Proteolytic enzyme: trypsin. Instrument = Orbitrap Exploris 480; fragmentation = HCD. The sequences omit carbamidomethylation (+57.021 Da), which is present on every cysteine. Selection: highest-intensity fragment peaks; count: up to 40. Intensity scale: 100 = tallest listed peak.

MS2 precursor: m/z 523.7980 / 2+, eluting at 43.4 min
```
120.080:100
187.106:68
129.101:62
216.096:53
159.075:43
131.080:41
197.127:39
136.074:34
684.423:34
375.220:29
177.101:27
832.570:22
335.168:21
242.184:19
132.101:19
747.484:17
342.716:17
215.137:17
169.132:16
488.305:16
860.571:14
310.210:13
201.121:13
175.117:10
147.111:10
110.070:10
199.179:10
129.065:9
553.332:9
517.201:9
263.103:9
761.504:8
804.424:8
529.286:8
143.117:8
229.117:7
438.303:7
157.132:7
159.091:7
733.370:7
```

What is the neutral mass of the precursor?
It comes to 1045.581 Da, via (m/z − 1.00728) × 2.

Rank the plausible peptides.
#1 SAGFPVIKDL, 0.99

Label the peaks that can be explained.
y1 at 132.101 | y3 at 375.220 | y4 at 488.305 | y6 at 684.423 | y6^2 at 342.716 | b2 at 159.075 | b3 at 216.096 | y2-H2O at 229.117 | a2 at 131.080 | int. AG at 129.065 | int. PV-CO at 169.132 | int. PV at 197.127 | int. IK at 242.184 | int. PVI at 310.210 | int. PVIK at 438.303 | int. PVIKD at 553.332 | imm. F at 120.080